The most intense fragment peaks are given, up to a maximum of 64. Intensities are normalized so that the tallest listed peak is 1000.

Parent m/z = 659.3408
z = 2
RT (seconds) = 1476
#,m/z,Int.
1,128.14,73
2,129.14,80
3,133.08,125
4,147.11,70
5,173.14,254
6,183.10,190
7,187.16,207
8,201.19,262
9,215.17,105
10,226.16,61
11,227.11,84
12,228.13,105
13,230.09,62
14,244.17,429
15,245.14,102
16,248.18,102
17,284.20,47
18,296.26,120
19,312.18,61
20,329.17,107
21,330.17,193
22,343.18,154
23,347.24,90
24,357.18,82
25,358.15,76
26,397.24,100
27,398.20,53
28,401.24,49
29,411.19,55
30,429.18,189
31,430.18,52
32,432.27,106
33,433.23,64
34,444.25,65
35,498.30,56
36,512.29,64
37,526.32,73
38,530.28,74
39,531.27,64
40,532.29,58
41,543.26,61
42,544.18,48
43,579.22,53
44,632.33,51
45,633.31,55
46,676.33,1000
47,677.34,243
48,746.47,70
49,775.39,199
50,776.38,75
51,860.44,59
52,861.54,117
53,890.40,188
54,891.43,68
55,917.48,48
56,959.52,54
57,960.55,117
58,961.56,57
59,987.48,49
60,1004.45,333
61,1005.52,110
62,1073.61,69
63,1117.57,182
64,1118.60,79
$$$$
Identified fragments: 147.11 [y1 +K], 248.18 [y2 +T], 347.24 [y3 +V], 579.22 [y5 +CE], 676.33 [y6 +P], 775.39 [y7 +V], 890.40 [y8 +D], 1004.45 [y9 +N], 1117.57 [y10 +L], 201.19 [b2 +VT], 543.26 [b5 +LND], 129.14 [y1-18], 230.09 [y2-18], 329.17 [y3-18], 330.17 [y3-17], 987.48 [y9-17], 183.10 [b2-18], 296.26 [b3-18], 411.19 [b4-17], 526.32 [b5-17], 173.14 [a2], 677.34 [y6+i], 776.38 [y7+i], 891.43 [y8+i], 1005.52 [y9+i], 1118.60 [y10+i]
Call: VTLNDVPCEVTK (confidence 99%)
Theoretical neutral mass: 1316.6646 Da
Error: +1.9 ppm
Share of listed intensity explained: 55%
Backbone bonds with an ion: 9 of 11
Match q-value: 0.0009
Measured neutral mass: 1316.667 Da
Order not fixed by the main ion series: V1-T2, C8-E9

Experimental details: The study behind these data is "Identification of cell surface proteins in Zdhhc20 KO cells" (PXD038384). Sample from Mus musculus. Experimental condition: material: pancreatic cancer cells; genotype: wild type (parental); extract: cell surface biotinylation enrichment. The protein sample was treated with trypsin for digestion. The spectra come from Orbitrap Fusion Lumos, and fragmentation was by HCD. Low-resolution MS/MS; allow 0.5 m/z on fragment masses.